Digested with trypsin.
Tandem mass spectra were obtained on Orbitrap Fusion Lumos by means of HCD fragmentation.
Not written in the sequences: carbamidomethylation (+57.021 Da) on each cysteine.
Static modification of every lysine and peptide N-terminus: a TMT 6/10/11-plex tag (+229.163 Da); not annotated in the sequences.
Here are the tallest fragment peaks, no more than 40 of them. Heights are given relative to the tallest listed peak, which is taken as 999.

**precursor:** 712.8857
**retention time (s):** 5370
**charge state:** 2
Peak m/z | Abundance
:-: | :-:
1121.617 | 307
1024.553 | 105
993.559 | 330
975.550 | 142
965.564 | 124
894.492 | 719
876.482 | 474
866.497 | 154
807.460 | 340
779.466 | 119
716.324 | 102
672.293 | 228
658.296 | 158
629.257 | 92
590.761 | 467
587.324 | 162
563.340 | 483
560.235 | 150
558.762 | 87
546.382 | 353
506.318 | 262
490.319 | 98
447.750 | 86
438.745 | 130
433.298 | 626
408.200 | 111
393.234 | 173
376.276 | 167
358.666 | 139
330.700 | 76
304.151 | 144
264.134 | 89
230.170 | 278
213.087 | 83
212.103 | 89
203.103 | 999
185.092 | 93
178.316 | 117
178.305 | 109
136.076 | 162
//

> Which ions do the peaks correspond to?
203.103 → y2 +PS
304.151 → y3 +T
393.234 → b1 +Y
506.318 → b2 +L
563.340 → b3 +G
807.460 → b5 +PF
894.492 → b6 +S
993.559 → b7 +V
1121.617 → b8 +Q
185.092 → y2-H2O
876.482 → b6-H2O
975.550 → b7-H2O
779.466 → a5
866.497 → a6
965.564 → a7
136.076 → immonium Y
230.170 → intact tag

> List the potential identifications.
{"YLGPFSVQTPS": "99%"}

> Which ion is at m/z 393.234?
The peak at m/z 393.234 is assigned to b1, which represents the first residue (Y), charge 1+.

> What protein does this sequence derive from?
Chlorophyll a-b binding protein 3, chloroplastic (LHCB3, Q9S7M0), residues 55 to 65.